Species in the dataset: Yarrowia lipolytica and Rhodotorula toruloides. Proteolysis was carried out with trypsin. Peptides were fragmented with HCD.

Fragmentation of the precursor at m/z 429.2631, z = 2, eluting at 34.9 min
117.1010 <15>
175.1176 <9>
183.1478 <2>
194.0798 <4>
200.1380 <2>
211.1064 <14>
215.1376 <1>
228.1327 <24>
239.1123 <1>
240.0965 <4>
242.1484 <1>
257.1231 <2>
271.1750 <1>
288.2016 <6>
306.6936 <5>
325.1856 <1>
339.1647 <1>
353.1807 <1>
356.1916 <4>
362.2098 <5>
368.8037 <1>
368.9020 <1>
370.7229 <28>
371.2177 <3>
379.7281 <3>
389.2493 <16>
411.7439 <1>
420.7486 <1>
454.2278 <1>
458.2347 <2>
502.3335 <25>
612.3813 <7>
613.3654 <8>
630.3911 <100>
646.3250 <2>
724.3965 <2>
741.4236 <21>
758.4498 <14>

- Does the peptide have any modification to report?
  No, there is none to report.

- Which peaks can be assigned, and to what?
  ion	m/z
y1	175.1176
a2	200.1380
b2-17	211.1064
internal LT	215.1376
b2	228.1327
internal QL	242.1484
internal QQ	257.1231
y2-17	271.1750
y2	288.2016
y5-18(2+)	306.6936
b3-17	339.1647
b3	356.1916
y6-18(2+)	370.7229
y6-17(2+)	371.2177
y6(2+)	379.7281
y3	389.2493
precursor-17(2+)	420.7486
y4	502.3335
y5-18	612.3813
y5-17	613.3654
y5	630.3911
y6-17	741.4236
y6	758.4498

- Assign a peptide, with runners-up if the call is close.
  VQQLTLR (confidence 0.99)